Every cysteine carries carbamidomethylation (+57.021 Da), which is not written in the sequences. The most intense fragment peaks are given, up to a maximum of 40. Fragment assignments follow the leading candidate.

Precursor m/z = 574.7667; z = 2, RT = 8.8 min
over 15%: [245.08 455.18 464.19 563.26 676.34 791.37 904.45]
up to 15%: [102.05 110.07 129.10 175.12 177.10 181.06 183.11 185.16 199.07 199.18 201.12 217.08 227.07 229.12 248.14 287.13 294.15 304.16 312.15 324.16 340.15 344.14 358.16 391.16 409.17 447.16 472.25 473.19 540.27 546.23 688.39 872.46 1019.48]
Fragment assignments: 175.12 y1, 304.16 y2, 464.19 y3, 563.26 y4, 676.34 y5, 791.37 y6, 904.45 y7, 1019.48 y8, 245.08 b2, 358.16 b3, 473.19 b4, 287.13 y2-NH3, 447.16 y3-NH3, 546.23 y4-NH3, 227.07 b2-H2O, 340.15 b3-H2O, 455.18 b4-H2O, 102.05 a1, 217.08 a2, 201.12 int(DL-CO), 229.12 int(DL), 344.14 int(DLD)
Sequences that fit:
- EDLDIVCER (99%)
Modified residues: only the fixed ones
Chemical formula: C46H77N13O19S
Error: +0.8 ppm

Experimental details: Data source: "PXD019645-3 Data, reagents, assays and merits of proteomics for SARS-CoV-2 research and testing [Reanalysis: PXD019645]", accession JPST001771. The sample: material: cells. Protein cleavage by trypsin. Acquired on Orbitrap Fusion Lumos.